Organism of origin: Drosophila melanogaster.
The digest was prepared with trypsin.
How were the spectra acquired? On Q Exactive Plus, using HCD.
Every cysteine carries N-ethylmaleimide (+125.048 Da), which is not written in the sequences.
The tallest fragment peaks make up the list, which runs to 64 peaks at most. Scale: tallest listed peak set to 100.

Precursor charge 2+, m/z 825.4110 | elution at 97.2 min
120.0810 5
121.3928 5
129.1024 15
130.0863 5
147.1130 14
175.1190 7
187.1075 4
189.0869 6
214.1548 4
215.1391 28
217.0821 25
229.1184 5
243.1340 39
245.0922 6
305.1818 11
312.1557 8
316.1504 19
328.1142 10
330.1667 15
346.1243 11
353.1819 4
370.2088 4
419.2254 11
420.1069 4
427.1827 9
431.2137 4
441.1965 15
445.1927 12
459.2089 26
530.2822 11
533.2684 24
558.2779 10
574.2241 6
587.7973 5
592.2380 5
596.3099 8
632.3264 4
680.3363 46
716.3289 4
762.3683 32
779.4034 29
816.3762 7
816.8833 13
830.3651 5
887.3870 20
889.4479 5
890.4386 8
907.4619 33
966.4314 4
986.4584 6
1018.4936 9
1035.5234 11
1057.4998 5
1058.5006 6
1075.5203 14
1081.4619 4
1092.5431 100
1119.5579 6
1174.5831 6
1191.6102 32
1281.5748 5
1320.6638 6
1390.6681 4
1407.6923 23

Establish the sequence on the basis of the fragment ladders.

Converting the precursor at m/z 825.4110 (2+) to neutral mass gives 1648.807 Da.

The y series is read from the C-terminus and starts from water plus a proton (19.018):
y1 147.1130: +128.0952 = K
y3 305.1818: +158.0688 = perhaps A + S, or G + T (order unknown)
y4 419.2254: +114.0436 = N
y5 533.2684: +114.0430 = N
y6 680.3363: +147.0679 = F
y7 779.4034: +99.0671 = V
y8 907.4619: +128.0585 = Q
y9 1035.5234: +128.0615 = Q
y10 1092.5431: +57.0197 = G
y11 1191.6102: +99.0671 = V
y12 1320.6638: +129.0536 = E
y13 1407.6923: +87.0285 = S
End of the y ladder to MH+: 242.12 = perhaps E + L/I, or K + N (order unknown)

The b ladder begins at 1.007 (a proton) and is read from the N-terminus:
b2 243.1340: +242.1267 = perhaps E + L/I, or K + N (order unknown)
b3 330.1667: +87.0327 = S
b4 459.2089: +129.0422 = E
b5 558.2779: +99.0690 = V

From these steps alone: [gap 242.1267]SEVGQQVFNN[gap 158.0688]K.

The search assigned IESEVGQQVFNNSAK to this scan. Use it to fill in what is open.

IE weighs 242.127, for the gap of 242.1267.
SA weighs 158.069, for the gap of 158.0688.
The peptide's calculated mass is 1648.806 Da.

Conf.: 99%
Peaks accounted for: 120.0810 (imm(F)) | 129.1024 (y1-H2O) | 130.0863 (y1-NH3) | 147.1130 (y1) | 189.0869 (internal ES-CO) | 215.1391 (a2) | 217.0821 (internal ES) | 229.1184 (internal EV) | 243.1340 (b2) | 305.1818 (y3) | 312.1557 (b3-H2O) | 316.1504 (internal SEV) | 328.1142 (internal ESE-H2O) | 330.1667 (b3) | 346.1243 (internal ESE) | 419.2254 (y4) | 431.2137 (a4) | 441.1965 (b4-H2O) | 445.1927 (internal ESEV) | 459.2089 (b4) | 530.2822 (a5) | 533.2684 (y5) | 558.2779 (b5) | 587.7973 (y11-NH3 2+) | 596.3099 (y11 2+) | 680.3363 (y6) | 779.4034 (y7) | 889.4479 (y8-H2O) | 890.4386 (y8-NH3) | 907.4619 (y8) | 1018.4936 (y9-NH3) | 1035.5234 (y9) | 1075.5203 (y10-NH3) | 1092.5431 (y10) | 1174.5831 (y11-NH3) | 1191.6102 (y11) | 1320.6638 (y12) | 1390.6681 (y13-NH3) | 1407.6923 (y13)